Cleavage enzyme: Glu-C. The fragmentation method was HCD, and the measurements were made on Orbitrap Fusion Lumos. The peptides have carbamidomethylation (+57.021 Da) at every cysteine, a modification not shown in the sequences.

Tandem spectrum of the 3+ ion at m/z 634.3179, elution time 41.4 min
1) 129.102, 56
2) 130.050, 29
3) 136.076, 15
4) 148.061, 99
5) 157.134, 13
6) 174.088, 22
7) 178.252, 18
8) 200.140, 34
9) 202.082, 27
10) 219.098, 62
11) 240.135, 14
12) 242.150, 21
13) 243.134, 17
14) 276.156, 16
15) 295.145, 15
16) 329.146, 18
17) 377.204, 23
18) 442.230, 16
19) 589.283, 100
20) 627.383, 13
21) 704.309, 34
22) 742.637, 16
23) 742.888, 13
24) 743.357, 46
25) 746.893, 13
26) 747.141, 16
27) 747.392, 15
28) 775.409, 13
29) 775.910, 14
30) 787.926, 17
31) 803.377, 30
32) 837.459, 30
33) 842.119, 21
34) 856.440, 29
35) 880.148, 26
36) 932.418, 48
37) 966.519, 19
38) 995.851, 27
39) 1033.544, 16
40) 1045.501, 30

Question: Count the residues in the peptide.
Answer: Its length is 17 residues.

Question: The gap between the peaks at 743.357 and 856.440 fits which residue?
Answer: Gap of 113.083 observed, consistent with residue mass 113.084 for leucine or isoleucine (L/I).

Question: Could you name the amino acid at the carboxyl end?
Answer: E (glutamate).

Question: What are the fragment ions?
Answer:
* 148.061 = y1 +E
* 276.156 = y2 +K
* 377.204 = y3 +T
* 589.283 = y5 +PD
* 295.145 = y5^2+
* 704.309 = y6 +D
* 803.377 = y7 +V
* 932.418 = y8 +E
* 1045.501 = y9 +I
* 743.357 = b7
* 856.440 = b8 +I
* 130.050 = y1-H2O
* 240.135 = b3-H2O
* 243.134 = internal EI
* 442.230 = internal PDTK

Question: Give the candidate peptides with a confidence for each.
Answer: VSALDQEIIEVDPDTKE
Confidence in the match: secure

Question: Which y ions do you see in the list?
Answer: y1, y2, y3, y5, y6, y7, y8 and y9.